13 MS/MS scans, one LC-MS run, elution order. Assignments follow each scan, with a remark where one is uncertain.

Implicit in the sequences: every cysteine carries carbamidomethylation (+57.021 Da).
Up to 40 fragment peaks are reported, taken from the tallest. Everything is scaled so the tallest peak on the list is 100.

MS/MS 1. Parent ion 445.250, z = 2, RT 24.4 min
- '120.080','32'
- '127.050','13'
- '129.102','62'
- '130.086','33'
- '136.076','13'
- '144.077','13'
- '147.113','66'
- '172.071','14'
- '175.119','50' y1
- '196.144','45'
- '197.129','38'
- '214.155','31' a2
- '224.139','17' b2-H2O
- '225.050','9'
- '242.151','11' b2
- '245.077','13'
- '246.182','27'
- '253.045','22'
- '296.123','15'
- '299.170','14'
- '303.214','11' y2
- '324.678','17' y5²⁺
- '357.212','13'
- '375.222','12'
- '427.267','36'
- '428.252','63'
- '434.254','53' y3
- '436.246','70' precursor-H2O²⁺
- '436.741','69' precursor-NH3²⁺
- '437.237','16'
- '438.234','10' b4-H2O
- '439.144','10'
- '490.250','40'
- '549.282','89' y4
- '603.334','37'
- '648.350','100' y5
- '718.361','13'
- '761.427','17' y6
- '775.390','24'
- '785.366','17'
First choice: QLVDMKR
Assignment confidence: 99%
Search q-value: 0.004; Protein's organism: Homo sapiens; Order not shown by the fragments: none

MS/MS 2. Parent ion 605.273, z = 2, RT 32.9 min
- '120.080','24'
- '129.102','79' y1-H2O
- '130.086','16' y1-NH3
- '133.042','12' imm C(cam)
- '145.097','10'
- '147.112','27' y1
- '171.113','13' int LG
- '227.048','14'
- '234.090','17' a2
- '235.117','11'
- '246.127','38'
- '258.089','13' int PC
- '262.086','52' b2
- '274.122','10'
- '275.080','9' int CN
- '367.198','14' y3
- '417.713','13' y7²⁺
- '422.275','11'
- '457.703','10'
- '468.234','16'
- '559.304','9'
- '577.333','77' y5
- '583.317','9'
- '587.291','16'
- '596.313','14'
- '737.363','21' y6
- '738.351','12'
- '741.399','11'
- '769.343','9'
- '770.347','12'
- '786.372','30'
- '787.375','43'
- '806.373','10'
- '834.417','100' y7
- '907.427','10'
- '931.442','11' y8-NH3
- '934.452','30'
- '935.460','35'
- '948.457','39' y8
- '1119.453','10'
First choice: TCNPCPLGYK
Assignment confidence: 99%
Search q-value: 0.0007; Protein's organism: Homo sapiens; Order not shown by the fragments: T1-C2, P6-L7, G8-Y9

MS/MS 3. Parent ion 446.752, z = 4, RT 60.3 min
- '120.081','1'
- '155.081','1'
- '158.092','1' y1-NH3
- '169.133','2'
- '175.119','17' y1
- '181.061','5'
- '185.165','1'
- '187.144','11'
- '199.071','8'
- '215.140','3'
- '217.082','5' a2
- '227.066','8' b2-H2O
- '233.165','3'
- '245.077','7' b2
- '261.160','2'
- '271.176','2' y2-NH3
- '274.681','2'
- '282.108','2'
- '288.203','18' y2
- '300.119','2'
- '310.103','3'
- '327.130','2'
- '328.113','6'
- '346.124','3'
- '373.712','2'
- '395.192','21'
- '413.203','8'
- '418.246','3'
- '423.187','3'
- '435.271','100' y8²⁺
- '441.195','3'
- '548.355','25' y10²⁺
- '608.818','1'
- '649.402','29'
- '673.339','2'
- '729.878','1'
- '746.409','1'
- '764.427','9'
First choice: EDIESNLLRPTGVALR via the M+1 peak
Assignment confidence: 80%

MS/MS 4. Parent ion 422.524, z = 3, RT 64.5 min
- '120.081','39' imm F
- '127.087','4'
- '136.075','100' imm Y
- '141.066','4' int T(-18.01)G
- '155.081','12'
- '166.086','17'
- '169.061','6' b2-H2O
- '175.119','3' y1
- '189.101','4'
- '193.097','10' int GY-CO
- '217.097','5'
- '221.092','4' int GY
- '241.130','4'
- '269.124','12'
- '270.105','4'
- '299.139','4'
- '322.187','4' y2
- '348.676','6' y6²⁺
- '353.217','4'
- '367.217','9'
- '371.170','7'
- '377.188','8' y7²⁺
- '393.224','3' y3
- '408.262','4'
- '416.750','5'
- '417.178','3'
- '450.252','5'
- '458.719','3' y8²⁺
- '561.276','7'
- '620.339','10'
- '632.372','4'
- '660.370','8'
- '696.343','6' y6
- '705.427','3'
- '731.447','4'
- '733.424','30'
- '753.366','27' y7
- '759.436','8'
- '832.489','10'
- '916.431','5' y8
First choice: EGYYGYT(-18.01)GAFR
Assignment confidence: 90%
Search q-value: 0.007; Protein's organism: Homo sapiens; Order not shown by the fragments: E1-Y3, Y6-G8

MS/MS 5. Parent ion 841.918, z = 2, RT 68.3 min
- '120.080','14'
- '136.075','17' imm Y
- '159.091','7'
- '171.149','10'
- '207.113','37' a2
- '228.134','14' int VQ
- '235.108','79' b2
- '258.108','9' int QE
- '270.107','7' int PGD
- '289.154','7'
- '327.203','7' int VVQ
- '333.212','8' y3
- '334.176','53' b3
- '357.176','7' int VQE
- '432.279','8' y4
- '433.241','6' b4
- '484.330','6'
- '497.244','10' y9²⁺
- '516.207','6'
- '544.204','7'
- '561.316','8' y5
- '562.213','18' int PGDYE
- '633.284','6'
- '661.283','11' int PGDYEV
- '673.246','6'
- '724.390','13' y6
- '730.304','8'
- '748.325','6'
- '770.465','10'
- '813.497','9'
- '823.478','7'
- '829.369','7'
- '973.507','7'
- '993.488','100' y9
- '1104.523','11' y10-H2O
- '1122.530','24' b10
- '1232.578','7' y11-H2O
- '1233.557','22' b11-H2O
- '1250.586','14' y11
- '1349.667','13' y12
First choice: AYVVQEPGDYEVSVK
Assignment confidence: 99%
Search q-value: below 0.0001; Protein's organism: Homo sapiens; Order not shown by the fragments: A1-Y2, Q5-E6, P7-D9, S13-K15

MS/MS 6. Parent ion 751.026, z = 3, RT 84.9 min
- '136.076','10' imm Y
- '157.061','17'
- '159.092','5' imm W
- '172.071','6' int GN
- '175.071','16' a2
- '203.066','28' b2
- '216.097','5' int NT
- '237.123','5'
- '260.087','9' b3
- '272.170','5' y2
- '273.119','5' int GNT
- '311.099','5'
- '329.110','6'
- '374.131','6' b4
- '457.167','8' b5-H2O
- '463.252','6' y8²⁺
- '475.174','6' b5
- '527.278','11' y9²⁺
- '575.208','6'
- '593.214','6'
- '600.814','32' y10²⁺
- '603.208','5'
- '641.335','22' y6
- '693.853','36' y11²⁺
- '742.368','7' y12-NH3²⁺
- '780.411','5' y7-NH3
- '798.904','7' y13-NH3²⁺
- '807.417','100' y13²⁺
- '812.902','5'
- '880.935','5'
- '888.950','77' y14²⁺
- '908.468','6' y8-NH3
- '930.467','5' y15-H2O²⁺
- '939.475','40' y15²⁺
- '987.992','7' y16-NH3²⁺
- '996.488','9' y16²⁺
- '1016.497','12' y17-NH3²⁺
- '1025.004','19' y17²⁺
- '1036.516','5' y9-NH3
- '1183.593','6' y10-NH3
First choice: SDGNTYLNWFQQRPGQSPR
Assignment confidence: 99%
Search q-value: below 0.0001; Order not shown by the fragments: S1-D2, L7-N8, Q12-R13, P14-S17, P18-R19

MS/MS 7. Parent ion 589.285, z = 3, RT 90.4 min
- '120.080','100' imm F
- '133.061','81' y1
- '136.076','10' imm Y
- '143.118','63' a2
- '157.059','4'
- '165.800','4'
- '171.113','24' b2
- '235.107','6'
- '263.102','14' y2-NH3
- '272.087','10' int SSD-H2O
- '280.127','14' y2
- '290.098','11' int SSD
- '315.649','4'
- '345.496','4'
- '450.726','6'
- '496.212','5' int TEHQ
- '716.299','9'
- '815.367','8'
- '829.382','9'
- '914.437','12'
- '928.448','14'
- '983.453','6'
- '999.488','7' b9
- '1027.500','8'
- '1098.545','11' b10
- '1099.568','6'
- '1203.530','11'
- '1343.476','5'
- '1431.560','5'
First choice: GILGYTEHQVVSSDFN
Assignment confidence: 90%
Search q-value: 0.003; Protein's organism: Homo sapiens; Order not shown by the fragments: G1-I2, L3-Q9, V11-D14

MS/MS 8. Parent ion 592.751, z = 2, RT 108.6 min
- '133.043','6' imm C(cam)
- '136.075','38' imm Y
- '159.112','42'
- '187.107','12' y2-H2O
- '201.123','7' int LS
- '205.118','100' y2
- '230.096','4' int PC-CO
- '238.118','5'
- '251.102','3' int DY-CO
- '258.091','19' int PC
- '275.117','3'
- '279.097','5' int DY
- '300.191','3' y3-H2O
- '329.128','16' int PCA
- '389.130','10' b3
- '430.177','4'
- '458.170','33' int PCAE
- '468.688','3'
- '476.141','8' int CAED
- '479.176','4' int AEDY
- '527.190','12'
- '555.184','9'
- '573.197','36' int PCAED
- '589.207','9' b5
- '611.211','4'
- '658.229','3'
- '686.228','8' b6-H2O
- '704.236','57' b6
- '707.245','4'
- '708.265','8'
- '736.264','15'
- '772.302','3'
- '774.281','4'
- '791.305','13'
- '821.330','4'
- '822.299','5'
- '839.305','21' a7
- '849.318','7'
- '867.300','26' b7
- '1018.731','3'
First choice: MPCAEDYLSV
Assignment confidence: 99%
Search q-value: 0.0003; Protein's organism: Homo sapiens; Order not shown by the fragments: M1-C3, A4-E5, S9-V10

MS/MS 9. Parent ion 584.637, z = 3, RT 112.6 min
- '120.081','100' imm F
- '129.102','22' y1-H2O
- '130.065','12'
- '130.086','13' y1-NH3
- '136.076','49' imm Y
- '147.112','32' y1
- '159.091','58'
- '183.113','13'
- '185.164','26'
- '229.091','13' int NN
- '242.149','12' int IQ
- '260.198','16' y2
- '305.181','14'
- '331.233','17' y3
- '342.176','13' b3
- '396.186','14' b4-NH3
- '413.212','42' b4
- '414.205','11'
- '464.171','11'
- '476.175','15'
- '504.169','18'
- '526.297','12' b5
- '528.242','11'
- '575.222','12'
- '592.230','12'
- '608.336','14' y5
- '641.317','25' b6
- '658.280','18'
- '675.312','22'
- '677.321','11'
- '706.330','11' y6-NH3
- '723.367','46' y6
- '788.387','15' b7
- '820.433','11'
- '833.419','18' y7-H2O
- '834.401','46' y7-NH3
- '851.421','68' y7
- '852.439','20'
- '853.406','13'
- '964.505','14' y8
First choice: INNAIDFIQDNYALK
Assignment confidence: 99%
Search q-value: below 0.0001; Protein's organism: Homo sapiens; Order not shown by the fragments: I1-N3, N11-Y12

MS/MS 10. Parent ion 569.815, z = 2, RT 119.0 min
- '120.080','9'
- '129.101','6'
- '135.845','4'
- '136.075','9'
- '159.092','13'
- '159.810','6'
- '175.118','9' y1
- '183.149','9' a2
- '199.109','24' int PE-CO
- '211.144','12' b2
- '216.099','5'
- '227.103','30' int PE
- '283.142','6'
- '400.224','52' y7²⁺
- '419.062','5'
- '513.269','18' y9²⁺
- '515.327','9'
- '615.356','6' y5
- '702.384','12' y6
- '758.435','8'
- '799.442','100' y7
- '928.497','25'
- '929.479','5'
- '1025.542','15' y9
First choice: IPEPSAQQLR
Assignment confidence: 99%
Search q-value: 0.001; Protein's organism: Homo sapiens; Order not shown by the fragments: A6-L9

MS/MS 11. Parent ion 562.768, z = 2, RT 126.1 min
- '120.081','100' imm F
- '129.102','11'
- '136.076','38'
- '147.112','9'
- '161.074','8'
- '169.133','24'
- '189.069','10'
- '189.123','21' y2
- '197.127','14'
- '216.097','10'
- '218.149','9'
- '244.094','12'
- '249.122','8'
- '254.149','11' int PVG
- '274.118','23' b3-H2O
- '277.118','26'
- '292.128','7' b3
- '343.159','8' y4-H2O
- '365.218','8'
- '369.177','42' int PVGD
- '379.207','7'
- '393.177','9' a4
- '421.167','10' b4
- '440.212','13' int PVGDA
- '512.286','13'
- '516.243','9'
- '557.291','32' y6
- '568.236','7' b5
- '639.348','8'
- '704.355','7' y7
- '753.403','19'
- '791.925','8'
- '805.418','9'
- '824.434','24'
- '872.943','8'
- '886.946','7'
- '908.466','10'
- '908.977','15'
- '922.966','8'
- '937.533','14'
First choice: GSFEFPVGDAV
Assignment confidence: 75%

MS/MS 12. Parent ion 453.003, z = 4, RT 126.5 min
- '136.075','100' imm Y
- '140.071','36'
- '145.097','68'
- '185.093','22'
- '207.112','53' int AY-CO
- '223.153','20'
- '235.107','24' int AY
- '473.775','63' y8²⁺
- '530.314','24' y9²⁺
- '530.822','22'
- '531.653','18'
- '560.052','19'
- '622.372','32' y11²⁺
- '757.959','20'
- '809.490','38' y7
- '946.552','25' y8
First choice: ETTAYALLHLLLHEGK
Assignment confidence: 85%
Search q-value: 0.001; Order not shown by the fragments: E1-Y5, A6-L7, L10-K16

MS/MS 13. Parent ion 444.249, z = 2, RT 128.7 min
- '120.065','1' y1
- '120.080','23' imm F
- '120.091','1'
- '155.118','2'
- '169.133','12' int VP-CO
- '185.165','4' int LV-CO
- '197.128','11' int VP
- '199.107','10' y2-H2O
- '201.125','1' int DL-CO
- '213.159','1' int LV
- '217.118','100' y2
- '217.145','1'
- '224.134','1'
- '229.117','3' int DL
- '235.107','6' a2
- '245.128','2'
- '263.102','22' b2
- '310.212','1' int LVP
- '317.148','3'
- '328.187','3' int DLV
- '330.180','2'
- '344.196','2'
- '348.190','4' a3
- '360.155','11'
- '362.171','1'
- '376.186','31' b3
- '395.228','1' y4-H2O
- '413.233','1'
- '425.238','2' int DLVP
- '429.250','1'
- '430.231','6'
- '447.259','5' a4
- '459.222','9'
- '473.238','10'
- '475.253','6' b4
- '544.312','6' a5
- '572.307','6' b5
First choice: FDLVPVPT
Assignment confidence: 99%
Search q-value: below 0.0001; Protein's organism: Homo sapiens; Order not shown by the fragments: F1-D2

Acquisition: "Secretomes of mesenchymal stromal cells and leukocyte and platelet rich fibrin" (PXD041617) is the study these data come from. This sample is of Homo sapiens origin. The sample: material: L-PRF conditioned medium; extract: conditioned medium, 3 kDa ultrafiltration. The digest was prepared with trypsin. Mass spectrometer LTQ Orbitrap Elite, fragmentation HCD.